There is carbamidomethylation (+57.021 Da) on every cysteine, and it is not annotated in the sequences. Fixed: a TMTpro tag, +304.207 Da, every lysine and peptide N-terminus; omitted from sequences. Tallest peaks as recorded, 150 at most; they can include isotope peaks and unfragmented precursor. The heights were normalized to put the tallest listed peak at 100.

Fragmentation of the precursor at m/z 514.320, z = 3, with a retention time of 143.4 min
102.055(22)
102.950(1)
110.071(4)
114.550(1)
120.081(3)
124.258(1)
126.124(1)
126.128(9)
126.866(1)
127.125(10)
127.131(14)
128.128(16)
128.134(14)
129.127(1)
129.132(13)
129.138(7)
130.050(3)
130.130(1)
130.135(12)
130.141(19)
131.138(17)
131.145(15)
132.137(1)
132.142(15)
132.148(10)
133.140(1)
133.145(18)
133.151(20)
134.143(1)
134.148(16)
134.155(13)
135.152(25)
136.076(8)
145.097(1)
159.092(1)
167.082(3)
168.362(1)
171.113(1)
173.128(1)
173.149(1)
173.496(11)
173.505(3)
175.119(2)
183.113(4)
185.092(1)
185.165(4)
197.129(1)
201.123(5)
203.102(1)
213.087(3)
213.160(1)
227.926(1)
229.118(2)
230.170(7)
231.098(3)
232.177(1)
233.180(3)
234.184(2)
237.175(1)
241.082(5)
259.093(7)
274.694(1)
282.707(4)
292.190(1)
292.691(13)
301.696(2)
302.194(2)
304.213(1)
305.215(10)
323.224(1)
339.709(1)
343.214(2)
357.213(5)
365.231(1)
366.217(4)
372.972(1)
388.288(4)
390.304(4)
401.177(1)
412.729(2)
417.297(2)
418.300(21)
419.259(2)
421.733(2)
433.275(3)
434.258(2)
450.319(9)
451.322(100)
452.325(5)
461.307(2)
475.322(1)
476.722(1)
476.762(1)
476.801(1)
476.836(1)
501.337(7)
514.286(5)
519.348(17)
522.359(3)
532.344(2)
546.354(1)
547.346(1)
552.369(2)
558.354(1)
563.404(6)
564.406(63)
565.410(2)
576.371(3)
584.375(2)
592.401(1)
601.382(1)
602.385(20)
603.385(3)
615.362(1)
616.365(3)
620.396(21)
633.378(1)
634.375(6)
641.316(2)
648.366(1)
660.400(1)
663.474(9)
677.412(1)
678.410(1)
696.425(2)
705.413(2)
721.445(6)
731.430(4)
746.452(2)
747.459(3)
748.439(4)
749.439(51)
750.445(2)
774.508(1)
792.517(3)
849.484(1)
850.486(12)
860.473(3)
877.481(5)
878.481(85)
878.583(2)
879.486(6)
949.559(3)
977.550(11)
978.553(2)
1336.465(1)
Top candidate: LTTEEVIK, probability 99%
Mods: only the fixed ones; Backbone bonds with an ion: 7 of 7; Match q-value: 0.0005; From protein: Protein phosphatase 1G (Ppm1g, Q61074); Order taken from the database: none
Fragment matches: y1+ = 451.322; y2+ = 564.406; y2++ = 282.707; y3+ = 663.474; y4+ = 792.517; b1+ = 418.300; b2+ = 519.348; b3+ = 620.396; b4+ = 749.439; b5+ = 878.481; b6+ = 977.550; y4-H2O+ = 774.508; b2-H2O+ = 501.337; b3-H2O+ = 602.385; b4-H2O+ = 731.430; b5-H2O+ = 860.473; a1+ = 390.304; a3+ = 592.401; a4+ = 721.445; a5+ = 850.486; a6+ = 949.559; int TT-H2O = 185.092; int VI-CO = 185.165; int EV-CO = 201.123; int TT = 203.102; int TE-H2O = 213.087; int VI = 213.160; int EV = 229.118; int TE = 231.098; int EE-H2O = 241.082; int EE = 259.093; Imm-E = 102.055; cleaved tag = 305.215; reporter = 126.124; reporter = 126.128; reporter = 127.125; reporter = 127.131; reporter = 128.128; reporter = 128.134; reporter = 129.127; reporter = 129.132; reporter = 129.138; reporter = 130.130; reporter = 130.135; reporter = 130.141; reporter = 131.138; reporter = 131.145; reporter = 132.137; reporter = 132.142; reporter = 132.148; reporter = 133.140; reporter = 133.145; reporter = 133.151; reporter = 134.143; reporter = 134.148; reporter = 134.155; reporter = 135.152; y1+ isotope = 452.325; y2+ isotope = 565.410; b3-H2O+ isotope = 603.385; b4+ isotope = 750.445; b5+ isotope = 879.486; b6+ isotope = 978.553

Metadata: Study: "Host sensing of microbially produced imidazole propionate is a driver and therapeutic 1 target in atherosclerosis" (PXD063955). The sample analysed here came from Mus musculus. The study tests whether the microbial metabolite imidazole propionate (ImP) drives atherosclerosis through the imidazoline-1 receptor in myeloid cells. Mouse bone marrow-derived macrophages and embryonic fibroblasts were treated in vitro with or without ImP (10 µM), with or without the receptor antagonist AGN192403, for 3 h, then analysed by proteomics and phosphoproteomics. Proteolytic enzyme: trypsin. Setup: Orbitrap Fusion, HCD.